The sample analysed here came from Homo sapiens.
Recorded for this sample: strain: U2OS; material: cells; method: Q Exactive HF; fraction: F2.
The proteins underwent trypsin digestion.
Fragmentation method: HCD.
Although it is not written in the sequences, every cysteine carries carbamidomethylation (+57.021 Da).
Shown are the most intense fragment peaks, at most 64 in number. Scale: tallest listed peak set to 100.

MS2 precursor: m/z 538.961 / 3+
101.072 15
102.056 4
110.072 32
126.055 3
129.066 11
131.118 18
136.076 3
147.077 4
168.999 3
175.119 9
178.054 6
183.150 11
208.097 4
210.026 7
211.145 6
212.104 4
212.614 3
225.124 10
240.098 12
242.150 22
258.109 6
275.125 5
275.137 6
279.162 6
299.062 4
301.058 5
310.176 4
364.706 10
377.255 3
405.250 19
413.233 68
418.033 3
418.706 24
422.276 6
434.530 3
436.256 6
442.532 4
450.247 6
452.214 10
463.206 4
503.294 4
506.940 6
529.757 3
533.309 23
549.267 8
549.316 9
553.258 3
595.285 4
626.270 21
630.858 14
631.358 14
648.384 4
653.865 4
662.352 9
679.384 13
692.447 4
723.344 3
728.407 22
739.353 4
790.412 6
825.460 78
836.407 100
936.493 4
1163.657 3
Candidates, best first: {"EQPPPLQPPQQSIR": "99%"}
Modified residues: none
Elemental formula: C71H115N21O22
Calculated mass: 1613.8526 Da
Intensity explained: 47%
Bond coverage: 10 of 13
Taxon: Homo sapiens
Order not fixed by the main ion series: E1-Q2, Q11-I13
Explained peaks:
101.07  immonium Q
102.06  a1
175.12  y1
240.10  b2-H2O
258.11  b2
364.71  y6++
405.25  int. PPPL
413.23  y7++
436.26  int. PPLQ
452.21  b4
503.29  y4
533.31  int. PPPLQ
549.27  b5
630.86  y11++
631.36  y5
662.35  b6
679.38  y12++
728.41  y6
790.41  b7
825.46  y7
936.49  y8-NH3
1163.66  y10